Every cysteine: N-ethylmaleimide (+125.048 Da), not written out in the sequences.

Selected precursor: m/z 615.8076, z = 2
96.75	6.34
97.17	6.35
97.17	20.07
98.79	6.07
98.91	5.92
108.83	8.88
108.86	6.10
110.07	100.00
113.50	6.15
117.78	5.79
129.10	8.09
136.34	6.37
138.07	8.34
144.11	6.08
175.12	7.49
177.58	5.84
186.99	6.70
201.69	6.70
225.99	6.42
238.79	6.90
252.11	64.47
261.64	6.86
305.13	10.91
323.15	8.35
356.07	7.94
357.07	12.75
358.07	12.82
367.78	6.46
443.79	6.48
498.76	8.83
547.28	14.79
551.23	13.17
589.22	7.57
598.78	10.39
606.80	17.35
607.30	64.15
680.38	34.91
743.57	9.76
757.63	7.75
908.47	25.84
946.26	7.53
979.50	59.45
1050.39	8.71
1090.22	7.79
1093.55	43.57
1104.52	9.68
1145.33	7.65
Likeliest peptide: HNANNPSAHLR, very strong
Matched intensity: 63%; Protein: tRNA (32-2'-O)-methyltransferase regulator THADA (THADA, Q9VWB9); Position in protein: 602-612; Species: Drosophila melanogaster; Measured neutral mass: 1229.601 Da
Annotation:
mz,ion
110.07,immonium H
175.12,y1
252.11,b2
305.13,b3-H2O
323.15,b3
547.28,y10^2+
551.23,b5
606.80,parent-H2O^2+
607.30,parent-NH3^2+
680.38,y6
908.47,y8
979.50,y9
1093.55,y10

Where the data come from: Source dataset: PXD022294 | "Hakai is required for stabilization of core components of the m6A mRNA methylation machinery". The sample was taken from Drosophila melanogaster. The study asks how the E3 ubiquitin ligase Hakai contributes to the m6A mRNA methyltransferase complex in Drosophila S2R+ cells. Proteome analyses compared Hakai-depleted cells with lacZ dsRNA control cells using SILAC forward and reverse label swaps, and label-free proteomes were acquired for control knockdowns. Proteolytic enzyme: trypsin. MS2 spectra: HCD, acquired on Q Exactive Plus.